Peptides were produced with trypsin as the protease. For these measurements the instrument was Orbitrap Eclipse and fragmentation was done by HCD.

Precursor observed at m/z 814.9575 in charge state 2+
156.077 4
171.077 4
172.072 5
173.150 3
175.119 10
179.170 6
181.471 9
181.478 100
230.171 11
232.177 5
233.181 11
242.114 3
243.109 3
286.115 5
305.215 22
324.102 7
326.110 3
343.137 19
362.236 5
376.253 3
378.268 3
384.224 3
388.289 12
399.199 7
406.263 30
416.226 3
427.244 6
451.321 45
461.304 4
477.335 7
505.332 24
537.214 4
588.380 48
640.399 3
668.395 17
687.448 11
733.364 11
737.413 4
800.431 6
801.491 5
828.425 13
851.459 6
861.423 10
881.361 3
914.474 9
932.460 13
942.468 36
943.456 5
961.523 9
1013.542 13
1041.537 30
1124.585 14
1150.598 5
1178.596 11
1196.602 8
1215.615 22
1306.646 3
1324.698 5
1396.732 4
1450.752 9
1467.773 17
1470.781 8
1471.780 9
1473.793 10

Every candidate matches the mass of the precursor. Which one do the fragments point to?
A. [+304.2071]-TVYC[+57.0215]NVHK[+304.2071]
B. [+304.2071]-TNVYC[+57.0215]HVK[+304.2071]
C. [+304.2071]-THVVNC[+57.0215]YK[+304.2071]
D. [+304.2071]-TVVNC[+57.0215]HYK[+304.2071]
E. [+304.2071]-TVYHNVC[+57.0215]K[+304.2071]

Option A.

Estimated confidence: almost certain
Annotation:
| m/z | ion |
|---|---|
| 305.215 | cleaved tag |
| 324.102 | internal YC[+57.0215] |
| 378.268 | a1 |
| 406.263 | b1 |
| 451.321 | y1 |
| 477.335 | a2 |
| 505.332 | b2 |
| 537.214 | internal VYC[+57.0215]N |
| 588.380 | y2 |
| 640.399 | a3 |
| 668.395 | b3 |
| 687.448 | y3 |
| 800.431 | a4 |
| 801.491 | y4 |
| 828.425 | b4 |
| 914.474 | a5 |
| 942.468 | b5 |
| 961.523 | y5 |
| 1013.542 | a6 |
| 1041.537 | b6 |
| 1124.585 | y6 |
| 1150.598 | a7 |
| 1178.596 | b7 |